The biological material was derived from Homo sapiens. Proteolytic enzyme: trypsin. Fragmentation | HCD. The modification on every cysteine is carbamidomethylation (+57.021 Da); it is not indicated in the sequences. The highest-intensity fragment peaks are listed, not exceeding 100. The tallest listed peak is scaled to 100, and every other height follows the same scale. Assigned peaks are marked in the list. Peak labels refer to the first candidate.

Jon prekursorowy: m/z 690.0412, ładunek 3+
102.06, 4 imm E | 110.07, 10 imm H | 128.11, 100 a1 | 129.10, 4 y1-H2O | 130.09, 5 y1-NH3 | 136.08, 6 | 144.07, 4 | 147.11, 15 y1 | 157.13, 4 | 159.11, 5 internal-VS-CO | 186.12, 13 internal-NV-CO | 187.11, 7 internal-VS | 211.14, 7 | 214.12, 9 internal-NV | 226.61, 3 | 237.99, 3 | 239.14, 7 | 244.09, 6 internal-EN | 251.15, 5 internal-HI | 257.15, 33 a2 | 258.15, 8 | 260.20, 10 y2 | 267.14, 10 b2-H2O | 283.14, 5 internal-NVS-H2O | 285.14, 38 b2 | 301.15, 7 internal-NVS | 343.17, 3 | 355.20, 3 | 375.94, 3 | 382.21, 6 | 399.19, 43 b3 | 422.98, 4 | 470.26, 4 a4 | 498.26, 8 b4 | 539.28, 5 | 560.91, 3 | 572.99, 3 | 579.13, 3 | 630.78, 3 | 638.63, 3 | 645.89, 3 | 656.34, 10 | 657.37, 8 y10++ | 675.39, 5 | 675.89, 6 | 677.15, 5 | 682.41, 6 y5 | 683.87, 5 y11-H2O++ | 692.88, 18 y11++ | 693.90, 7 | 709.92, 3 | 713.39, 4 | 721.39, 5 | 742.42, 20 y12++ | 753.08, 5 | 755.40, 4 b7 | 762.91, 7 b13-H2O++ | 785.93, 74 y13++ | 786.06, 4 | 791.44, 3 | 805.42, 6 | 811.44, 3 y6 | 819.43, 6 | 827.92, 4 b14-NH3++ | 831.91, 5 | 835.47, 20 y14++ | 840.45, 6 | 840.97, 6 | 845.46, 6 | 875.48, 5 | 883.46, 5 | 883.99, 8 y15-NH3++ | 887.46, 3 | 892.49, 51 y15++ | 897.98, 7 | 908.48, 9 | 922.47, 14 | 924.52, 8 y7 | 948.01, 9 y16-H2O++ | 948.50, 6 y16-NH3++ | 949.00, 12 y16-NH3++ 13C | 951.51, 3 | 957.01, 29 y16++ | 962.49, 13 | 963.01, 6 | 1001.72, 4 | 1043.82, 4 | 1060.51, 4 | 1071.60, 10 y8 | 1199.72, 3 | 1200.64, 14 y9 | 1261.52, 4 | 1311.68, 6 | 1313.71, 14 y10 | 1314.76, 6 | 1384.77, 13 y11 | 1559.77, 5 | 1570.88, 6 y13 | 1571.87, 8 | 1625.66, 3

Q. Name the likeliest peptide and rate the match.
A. (ac)-LENVSVALEFLEREHIK (confidence 99%)

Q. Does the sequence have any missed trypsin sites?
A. 1, on the C-terminal side of R13.